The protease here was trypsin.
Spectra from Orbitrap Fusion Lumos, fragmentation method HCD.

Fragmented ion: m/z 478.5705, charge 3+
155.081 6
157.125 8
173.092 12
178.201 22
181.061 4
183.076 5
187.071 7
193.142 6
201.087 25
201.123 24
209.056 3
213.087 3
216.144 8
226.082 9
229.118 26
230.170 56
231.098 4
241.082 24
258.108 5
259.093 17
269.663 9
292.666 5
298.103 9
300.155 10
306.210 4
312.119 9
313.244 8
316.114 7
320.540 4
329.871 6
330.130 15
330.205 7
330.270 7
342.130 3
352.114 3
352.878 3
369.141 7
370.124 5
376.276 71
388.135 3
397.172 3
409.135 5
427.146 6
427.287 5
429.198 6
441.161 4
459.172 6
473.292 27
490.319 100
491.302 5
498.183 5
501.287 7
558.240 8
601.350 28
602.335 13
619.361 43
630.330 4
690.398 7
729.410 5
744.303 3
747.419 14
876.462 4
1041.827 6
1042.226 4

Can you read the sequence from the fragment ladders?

The precursor appears at m/z 478.5705 with charge 3+; its neutral mass is 1432.690 Da.

y-ion ladder, read starting at the C-terminus, from H2O plus a proton (19.018):
y1 376.276: +357.258 = K(+229.16)
y2 490.319: +114.043 = N
y3 619.361: +129.042 = E
y4 690.398: +71.037 = A
y5 747.419: +57.021 = G
y6 876.462: +129.043 = E
From: last y ion; to: whole peptide (MH+); difference: 557.23 = unidentified residues

Stepping through the b ions from the N-terminus, beginning from a proton (1.007):
b2 229.118: +228.111 = a gap that may be D + L/I, or E + V, or M + P (this step gives no order)
b3 300.155: +71.037 = A
b4 429.198: +129.043 = E
b5 558.240: +129.042 = E
b? 744.303: +186.063 = a gap that may be W, or A + D, or E + G (this step gives no order)

Reading, N- to C-terminus: <gap 228.111>AEEEGAENK[+229.1629] (unresolved stretches are given as masses).

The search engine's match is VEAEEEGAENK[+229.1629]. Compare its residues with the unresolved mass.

VE accounts for the 228.111 gap (calc. 228.111).
Peptide mass: 1432.688 Da (calculated).

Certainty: near certain, 99%
Interpreted peaks: 490.319 y(2), 376.276 y(1), 230.170 tag ion, 619.361 y(3), 601.350 y(3)-H2O, 473.292 y(2)-NH3, 229.118 b(2), 201.087 EA internal, 241.082 EE-H2O internal, 201.123 a(2), 259.093 EE internal, 330.130 EAE internal, 747.419 y(5), 602.335 y(3)-NH3, 173.092 EA-CO internal, 300.155 b(3), 298.103 EEG-H2O internal, 312.119 EAE-H2O internal, 558.240 b(5), 187.071 EG internal, 316.114 EEG internal, 690.398 y(4), 429.198 b(4), 459.172 EAEE internal, 183.076 EA-H2O internal, 258.108 EGA internal, 729.410 y(5)-H2O, 370.124 EEE-H2O internal, 876.462 y(6), 231.098 EE-CO internal, 388.135 EEE internal, 744.303 b(7)